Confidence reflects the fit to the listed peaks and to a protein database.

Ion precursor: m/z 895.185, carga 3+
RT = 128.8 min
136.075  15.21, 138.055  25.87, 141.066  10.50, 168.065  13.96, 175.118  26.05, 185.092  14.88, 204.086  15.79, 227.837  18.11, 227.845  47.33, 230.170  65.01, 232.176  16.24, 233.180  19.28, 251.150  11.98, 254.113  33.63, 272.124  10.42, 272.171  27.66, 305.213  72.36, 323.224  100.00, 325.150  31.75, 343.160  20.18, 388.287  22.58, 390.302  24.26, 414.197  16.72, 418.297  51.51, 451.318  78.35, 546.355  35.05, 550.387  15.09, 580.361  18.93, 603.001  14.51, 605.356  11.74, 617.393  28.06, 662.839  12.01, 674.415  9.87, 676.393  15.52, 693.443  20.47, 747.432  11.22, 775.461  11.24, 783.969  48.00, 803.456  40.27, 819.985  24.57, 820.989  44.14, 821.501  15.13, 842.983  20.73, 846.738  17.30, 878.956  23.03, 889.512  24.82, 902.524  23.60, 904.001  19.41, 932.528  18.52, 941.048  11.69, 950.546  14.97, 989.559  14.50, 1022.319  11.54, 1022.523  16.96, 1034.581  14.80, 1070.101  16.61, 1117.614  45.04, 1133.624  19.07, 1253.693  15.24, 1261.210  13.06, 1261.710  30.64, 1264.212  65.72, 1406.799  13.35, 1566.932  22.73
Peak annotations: y1 at 451.318, tag ion at 305.213, b1 at 418.297, y8²⁺ at 783.969, b8 at 1117.614, b5 at 803.456, b2 at 546.355, b3 at 617.393, precursor-NH3³⁺ at 889.512, a1 at 390.302, b6 at 902.524, y8 at 1566.932, y3 at 693.443, y15²⁺ at 1133.624, y2 at 580.361, y5-H2O at 932.528, y4 at 821.501, y5 at 950.546, b7 at 989.559, y11²⁺ at 941.048, y8-NH3²⁺ at 775.461, b4 at 674.415
Top hit: (tmtpro)-IQAGEVSQPSK(tmtpro)EQLEK(tmtpro)
Est. probability: 0.99
Other candidates: none in contention
PTMs: a TMTpro tag on the N-terminus, a TMTpro tag on K11 and a TMTpro tag on K16
Calculated mass: 2682.5374 Da
Cleavages seen: 13 of 15
Protein match: Partner of Y14 and mago (PYM1, Q9BRP8)
Protein's organism: Homo sapiens
Precursor neutral mass: 2682.533 Da

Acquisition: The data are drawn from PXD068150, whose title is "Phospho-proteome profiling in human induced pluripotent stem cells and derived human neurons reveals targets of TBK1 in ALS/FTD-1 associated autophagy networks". Taxonomy: Homo sapiens. Recorded for this sample: method: TMTpro 18-plex, Orbitrap HCD MS2. Enzyme: trypsin. Fragmented by HCD.